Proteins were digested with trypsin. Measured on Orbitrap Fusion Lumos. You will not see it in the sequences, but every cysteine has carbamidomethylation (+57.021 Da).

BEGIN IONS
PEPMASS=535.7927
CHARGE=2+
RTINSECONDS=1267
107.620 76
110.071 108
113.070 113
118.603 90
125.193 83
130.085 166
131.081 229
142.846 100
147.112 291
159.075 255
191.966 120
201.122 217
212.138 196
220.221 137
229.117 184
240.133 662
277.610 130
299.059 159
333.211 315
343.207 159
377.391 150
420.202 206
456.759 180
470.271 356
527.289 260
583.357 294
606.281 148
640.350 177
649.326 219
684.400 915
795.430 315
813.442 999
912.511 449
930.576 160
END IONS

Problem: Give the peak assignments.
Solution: 147.112 y1, 333.211 y3, 470.271 y4, 583.357 y5, 684.400 y6, 813.442 y7, 912.511 y8, 456.759 y8^2, 159.075 b2, 130.085 y1-NH3, 795.430 y7-H2O, 240.133 b3-H2O, 131.081 a2, 201.122 int(TV), 229.117 int(VE), 110.071 imm(H)

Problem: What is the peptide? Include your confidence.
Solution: GTVETLHSVK (prob. 99%)

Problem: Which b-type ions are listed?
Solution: b2.

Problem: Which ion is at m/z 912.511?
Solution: The peak at m/z 912.511 is y8: the last 8 residues (VETLHSVK), charge 1+.

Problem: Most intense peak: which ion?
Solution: Peak m/z 813.442 -> y7: the last 7 residues (ETLHSVK), charge 1+.